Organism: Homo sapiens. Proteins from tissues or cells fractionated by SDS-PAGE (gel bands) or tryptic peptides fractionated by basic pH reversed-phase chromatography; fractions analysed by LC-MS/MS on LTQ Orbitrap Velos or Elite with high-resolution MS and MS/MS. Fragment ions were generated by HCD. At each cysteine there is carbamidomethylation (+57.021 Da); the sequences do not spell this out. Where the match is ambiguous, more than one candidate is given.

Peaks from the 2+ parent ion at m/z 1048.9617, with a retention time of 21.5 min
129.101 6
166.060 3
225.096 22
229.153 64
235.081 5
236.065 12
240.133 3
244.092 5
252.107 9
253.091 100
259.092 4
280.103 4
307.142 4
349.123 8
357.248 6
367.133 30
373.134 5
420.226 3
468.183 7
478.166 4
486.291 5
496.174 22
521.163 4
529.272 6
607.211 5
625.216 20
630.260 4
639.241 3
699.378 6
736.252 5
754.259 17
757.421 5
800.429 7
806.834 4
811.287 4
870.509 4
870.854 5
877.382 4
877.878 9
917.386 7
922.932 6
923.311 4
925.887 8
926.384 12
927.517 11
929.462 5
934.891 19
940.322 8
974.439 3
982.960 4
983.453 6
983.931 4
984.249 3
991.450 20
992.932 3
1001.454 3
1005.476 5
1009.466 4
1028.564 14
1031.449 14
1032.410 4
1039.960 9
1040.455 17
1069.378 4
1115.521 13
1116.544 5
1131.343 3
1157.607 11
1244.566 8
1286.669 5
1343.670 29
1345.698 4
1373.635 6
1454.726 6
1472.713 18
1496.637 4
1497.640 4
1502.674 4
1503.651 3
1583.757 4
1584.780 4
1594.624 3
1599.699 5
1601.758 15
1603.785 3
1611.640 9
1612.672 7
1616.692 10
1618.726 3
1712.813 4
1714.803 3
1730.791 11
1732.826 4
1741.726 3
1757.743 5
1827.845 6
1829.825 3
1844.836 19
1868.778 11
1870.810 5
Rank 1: DHNEEEGEETGLRDEKPI - 90%
PTMs: none
Molecular formula: C85H133N25O37
Precursor mass error: -9.8 ppm
Share of listed intensity explained: 69%
Measured neutral mass: 2095.909 Da
Residues the ladder does not order: R13-D14, P17-I18
Peak annotations:
| m/z | ion |
|---|---|
| 229.153 | y(2)+ +PI |
| 357.248 | y(3)+ +K |
| 486.291 | y(4)+ +E |
| 757.421 | y(6)+ +RD |
| 870.509 | y(7)+ +L |
| 927.517 | y(8)+ +G |
| 1028.564 | y(9)+ +T |
| 1157.607 | y(10)+ +E |
| 1343.670 | y(12)+ +GE |
| 1472.713 | y(13)+ +E |
| 1601.758 | y(14)+ +E |
| 1730.791 | y(15)+ +E |
| 1844.836 | y(16)+ +N |
| 922.932 | y(16)++ |
| 991.450 | y(17)++ +H |
| 253.091 | b(2)+ +DH |
| 367.133 | b(3)+ +N |
| 496.174 | b(4)+ +E |
| 625.216 | b(5)+ +E |
| 754.259 | b(6)+ +E |
| 811.287 | b(7)+ +G |
| 940.322 | b(8)+ +E |
| 1611.640 | b(14)+ |
| 870.854 | b(15)++ +E |
| 1868.778 | b(16)+ +K |
| 934.891 | b(16)++ |
| 1583.757 | y(14)-H2O+ |
| 235.081 | b(2)-H2O+ |
| 349.123 | b(3)-H2O+ |
| 478.166 | b(4)-H2O+ |
| 607.211 | b(5)-H2O+ |
| 736.252 | b(6)-H2O+ |
| 1594.624 | b(14)-NH3+ |
| 925.887 | b(16)-H2O++ |
| 926.384 | b(16)-NH3++ |
| 225.096 | a(2)+ |
| 468.183 | a(4)+ |
| 1039.960 | precursor-H2O++ |
| 1040.455 | precursor-NH3++ |
| 244.092 | internal NE |
| 252.107 | internal HN |
| 259.092 | internal EE |
| 373.134 | internal NEE |
| 529.272 | internal RDEK |